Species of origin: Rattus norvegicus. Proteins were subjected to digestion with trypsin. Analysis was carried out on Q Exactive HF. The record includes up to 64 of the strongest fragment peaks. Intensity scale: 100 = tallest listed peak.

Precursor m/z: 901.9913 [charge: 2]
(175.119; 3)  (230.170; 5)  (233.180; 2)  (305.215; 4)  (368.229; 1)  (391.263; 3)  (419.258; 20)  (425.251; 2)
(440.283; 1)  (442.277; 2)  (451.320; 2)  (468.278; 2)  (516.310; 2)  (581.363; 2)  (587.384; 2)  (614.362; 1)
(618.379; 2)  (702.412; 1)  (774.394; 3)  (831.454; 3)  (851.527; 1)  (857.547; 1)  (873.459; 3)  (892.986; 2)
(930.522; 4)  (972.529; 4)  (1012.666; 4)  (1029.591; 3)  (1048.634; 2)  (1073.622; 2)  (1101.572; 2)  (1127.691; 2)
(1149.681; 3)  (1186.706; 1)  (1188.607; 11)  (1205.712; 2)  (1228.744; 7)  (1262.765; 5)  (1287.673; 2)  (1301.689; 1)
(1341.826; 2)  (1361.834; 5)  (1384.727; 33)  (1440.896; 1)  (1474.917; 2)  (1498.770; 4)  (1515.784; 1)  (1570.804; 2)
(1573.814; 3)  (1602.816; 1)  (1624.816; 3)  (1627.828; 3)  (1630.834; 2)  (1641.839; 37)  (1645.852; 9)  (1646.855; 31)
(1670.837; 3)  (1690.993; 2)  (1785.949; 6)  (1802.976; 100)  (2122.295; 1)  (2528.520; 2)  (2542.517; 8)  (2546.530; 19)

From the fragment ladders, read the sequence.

A neutral mass of 1801.968 Da follows from the precursor at m/z 901.9913 with charge 2+.

With water plus a proton (19.018) as the starting point, the y ladder from the C-terminus reads:
y1 175.119: +156.101 = R
y? 442.277: +267.158 = a gap that this step does not resolve
y? 614.362: +172.085 = tentatively A + T, order unknown
y? 774.394: +160.032 = C(+57.02)
y? 873.459: +99.065 = V
y? 972.529: +99.070 = V
y? 1101.572: +129.043 = E
y? 1188.607: +87.035 = S
y? 1287.673: +99.066 = V
y? 1384.727: +97.054 = P
Difference between MH+ and the last y ion: 418.25 = N with the terminal +304.21

b series, N-terminal end first, starting from the mass of a proton (1.007):
b1 419.258: +418.251 = N with the terminal +304.21
b2 516.310: +97.052 = P
b4 702.412: +186.102 = tentatively S + V, order unknown
b5 831.454: +129.042 = E
b6 930.522: +99.068 = V
b7 1029.591: +99.069 = V
b? 1515.784: +486.193 = a gap that this step does not resolve
Mass difference, last b ion to MH+ minus H2O: 269.18 = tentatively L/I + R, order unknown

Given the precursor mass, the b ion at 1515.784 and the y ion at 442.277 break bonds that are 154.08 apart: tentatively G + P, order unknown
Given the precursor mass, the b ion at 1515.784 and the y ion at 175.119 break bonds that are 113.08 apart: L/I

Partial sequence: [TMTpro]-NPVSEVVC[Carbamidomethyl]<gap 172.085><gap 154.08>LR. Each L may be isoleucine.

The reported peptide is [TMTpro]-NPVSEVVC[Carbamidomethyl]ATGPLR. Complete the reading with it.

Gap 172.085 -> AT (172.085)
Gap 154.08 -> GP (154.074)
The whole peptide comes to 1801.968 Da, against 1801.968 measured.

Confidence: 0.99
Matched peaks:
175.119: y1
305.215: tag ion
368.229: y3-NH3
391.263: a1
419.258: b1
425.251: y4-NH3
442.277: y4
516.310: b2
587.384: a3
614.362: y6
702.412: b4
774.394: y7
831.454: b5
873.459: y8
892.986: prec-H2O²⁺
930.522: b6
972.529: y9
1029.591: b7
1101.572: y10
1188.607: y11
1287.673: y12
1384.727: y13
1515.784: b12
1802.976: prec